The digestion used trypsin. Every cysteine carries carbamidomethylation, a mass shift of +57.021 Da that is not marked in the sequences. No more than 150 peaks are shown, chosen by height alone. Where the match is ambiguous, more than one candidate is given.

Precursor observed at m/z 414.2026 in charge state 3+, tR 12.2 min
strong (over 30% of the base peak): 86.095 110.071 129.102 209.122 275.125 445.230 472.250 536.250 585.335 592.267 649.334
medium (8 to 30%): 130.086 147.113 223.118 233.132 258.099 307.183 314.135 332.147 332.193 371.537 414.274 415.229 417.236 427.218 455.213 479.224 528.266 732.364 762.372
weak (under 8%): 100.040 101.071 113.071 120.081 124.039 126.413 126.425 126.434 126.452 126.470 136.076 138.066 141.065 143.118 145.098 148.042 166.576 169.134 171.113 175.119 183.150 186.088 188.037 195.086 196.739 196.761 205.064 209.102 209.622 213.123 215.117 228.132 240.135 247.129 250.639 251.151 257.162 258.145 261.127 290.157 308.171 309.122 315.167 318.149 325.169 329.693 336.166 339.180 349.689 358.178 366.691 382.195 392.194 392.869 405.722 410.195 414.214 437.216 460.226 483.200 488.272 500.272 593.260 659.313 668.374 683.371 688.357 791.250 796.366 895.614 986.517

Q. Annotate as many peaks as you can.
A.
| m/z | ion |
|---|---|
| 592.267 | b(5) |
| 445.230 | b(4) |
| 86.095 | Imm-L/I |
| 536.250 | y(5) |
| 472.250 | y(5)-64 |
| 129.102 | y(1)-18 |
| 110.071 | Imm-H |
| 275.125 | b(2) |
| 585.335 | y(6)-64 |
| 649.334 | y(6) |
| 332.193 | y(3) |
| 332.147 | b(3) |
| 314.135 | b(3)-18 |
| 147.113 | y(1) |
| 130.086 | y(1)-17 |
| 417.236 | a(4) |
| 479.224 | y(4) |
| 223.118 | b(4)^2 |
| 415.229 | y(4)-64 |
| 762.372 | b(7) |
| 427.218 | b(4)-18 |
| 528.266 | b(5)-64 |
| 455.213 | b(8)^2 |
| 233.132 | int. IM(ox)-28 |
| 392.869 | parent-64^3 |
| 258.145 | y(2)-17 |
| 308.171 | int. HGI |
| 247.129 | a(2) |
| 138.066 | b(2)^2 |
| 186.088 | int. GQ |
| 257.162 | y(2)-18 |
| 143.118 | int. GI-28 |
| 796.366 | y(7) |
| 195.086 | int. HG |
| 318.149 | int. GIM(ox) |
| 166.576 | b(3)^2 |
| 101.071 | Imm-Q |
| 325.169 | y(6)^2 |
| 205.064 | int. GM(ox) |
| 315.167 | y(3)-17 |
| 171.113 | int. GI |
| 261.127 | int. IM(ox) |

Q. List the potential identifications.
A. HHGIM(ox)IGM(ox)GQK
Est. probability: 99%

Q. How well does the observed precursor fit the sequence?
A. The calculated m/z is 414.2024, so the error is +0.6 ppm.